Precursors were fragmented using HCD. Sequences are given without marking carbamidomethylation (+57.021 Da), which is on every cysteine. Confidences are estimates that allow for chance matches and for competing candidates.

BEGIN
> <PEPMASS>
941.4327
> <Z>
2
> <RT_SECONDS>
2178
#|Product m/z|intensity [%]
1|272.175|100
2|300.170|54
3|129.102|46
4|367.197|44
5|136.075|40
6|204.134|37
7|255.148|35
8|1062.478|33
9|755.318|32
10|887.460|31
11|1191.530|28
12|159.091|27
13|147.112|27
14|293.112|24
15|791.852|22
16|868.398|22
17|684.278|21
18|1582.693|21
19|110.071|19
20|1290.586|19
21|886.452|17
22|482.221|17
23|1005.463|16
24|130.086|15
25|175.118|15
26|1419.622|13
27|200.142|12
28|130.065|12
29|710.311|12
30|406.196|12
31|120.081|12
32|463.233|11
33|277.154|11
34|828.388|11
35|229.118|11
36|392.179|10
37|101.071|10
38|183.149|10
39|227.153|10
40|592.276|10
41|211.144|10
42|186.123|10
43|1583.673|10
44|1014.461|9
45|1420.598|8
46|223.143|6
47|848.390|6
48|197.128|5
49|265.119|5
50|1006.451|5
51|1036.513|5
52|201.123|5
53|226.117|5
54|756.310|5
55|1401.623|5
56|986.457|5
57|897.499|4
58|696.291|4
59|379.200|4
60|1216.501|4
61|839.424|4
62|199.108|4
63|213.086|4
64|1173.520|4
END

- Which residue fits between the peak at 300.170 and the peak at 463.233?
  The peaks are 163.063 apart, matching tyrosine (Y) with residue mass 163.063.

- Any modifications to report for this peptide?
  None.

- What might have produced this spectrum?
  WLYEVEGHLASDDYGK (prob. 99%)

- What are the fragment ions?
  immonium H 110.07, y1-18 129.10, y1-17 130.09, immonium Y 136.08, y1 147.11, immonium W 159.09, y2-18 186.12, internal-EV-28 201.12, y2 204.13, internal-EV 229.12, internal-YE-28 265.12, a2 272.18, internal-LY 277.15, internal-YE 293.11, b2 300.17, y3 367.20, internal-YEV 392.18, internal-LYE 406.20, b3 463.23, y4 482.22, b4 592.28, y6 684.28, y13(2+) 710.31, y7 755.32, y14(2+) 791.85, y15(2+) 848.39, y8 868.40, y9 1005.46, b8 1014.46, y10 1062.48, y11-18 1173.52, y11 1191.53, y12 1290.59, y13-18 1401.62, y13 1419.62, y14 1582.69